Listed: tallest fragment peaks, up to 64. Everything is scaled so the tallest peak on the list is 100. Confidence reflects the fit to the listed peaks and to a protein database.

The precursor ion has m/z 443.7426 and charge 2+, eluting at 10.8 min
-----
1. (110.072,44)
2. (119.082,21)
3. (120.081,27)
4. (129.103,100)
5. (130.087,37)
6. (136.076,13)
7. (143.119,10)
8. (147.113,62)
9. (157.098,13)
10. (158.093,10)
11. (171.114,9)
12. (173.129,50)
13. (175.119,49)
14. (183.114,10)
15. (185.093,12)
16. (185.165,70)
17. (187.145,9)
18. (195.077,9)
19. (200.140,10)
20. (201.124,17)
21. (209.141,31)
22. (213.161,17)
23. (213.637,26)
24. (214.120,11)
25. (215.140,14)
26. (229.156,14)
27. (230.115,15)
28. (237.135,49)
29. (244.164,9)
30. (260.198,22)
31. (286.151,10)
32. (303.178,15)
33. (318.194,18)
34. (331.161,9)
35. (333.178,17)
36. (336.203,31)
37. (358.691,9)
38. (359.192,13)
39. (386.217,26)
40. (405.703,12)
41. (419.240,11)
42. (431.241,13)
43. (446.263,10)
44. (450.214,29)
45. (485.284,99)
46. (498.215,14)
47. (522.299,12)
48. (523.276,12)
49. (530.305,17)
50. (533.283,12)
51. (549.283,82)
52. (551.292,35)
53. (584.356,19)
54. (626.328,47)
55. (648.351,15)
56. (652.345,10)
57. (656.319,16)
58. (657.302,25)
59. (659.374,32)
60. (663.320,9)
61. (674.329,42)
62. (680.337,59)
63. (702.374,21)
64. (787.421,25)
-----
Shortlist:
1) VIQDHFK, 0.90
Modified residues: none
Molecular formula: C41H63N11O11
Theoretical neutral mass: 885.4709 Da
Precursor mass error: -0.2 ppm
Matched intensity: 30%
Bond coverage: 4 of 6
Protein: Spectrin beta chain, non-erythrocytic 5 isoform X1 (sptbn5, A0AB32T6Z4)
Organism: Danio rerio
What each peak is:
-----
1. (110.072,44) Imm-H
2. (119.082,21) none
3. (120.081,27) Imm-F
4. (129.103,100) y1-18
5. (130.087,37) y1-17
6. (136.076,13) none
7. (143.119,10) none
8. (147.113,62) y1
9. (157.098,13) none
10. (158.093,10) none
11. (171.114,9) none
12. (173.129,50) none
13. (175.119,49) none
14. (183.114,10) none
15. (185.093,12) none
16. (185.165,70) a2
17. (187.145,9) none
18. (195.077,9) none
19. (200.140,10) none
20. (201.124,17) none
21. (209.141,31) none
22. (213.161,17) b2
23. (213.637,26) none
24. (214.120,11) none
25. (215.140,14) none
26. (229.156,14) none
27. (230.115,15) none
28. (237.135,49) none
29. (244.164,9) none
30. (260.198,22) none
31. (286.151,10) none
32. (303.178,15) none
33. (318.194,18) none
34. (331.161,9) none
35. (333.178,17) none
36. (336.203,31) none
37. (358.691,9) none
38. (359.192,13) none
39. (386.217,26) none
40. (405.703,12) none
41. (419.240,11) none
42. (431.241,13) y3
43. (446.263,10) none
44. (450.214,29) none
45. (485.284,99) none
46. (498.215,14) none
47. (522.299,12) none
48. (523.276,12) none
49. (530.305,17) none
50. (533.283,12) none
51. (549.283,82) none
52. (551.292,35) none
53. (584.356,19) none
54. (626.328,47) none
55. (648.351,15) none
56. (652.345,10) none
57. (656.319,16) y5-18
58. (657.302,25) y5-17
59. (659.374,32) none
60. (663.320,9) none
61. (674.329,42) y5
62. (680.337,59) none
63. (702.374,21) none
64. (787.421,25) y6
-----

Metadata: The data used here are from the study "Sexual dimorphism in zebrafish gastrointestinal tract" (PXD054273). Material from Danio rerio was analysed. Digested with trypsin. How were the spectra acquired? On Q Exactive HF, using HCD.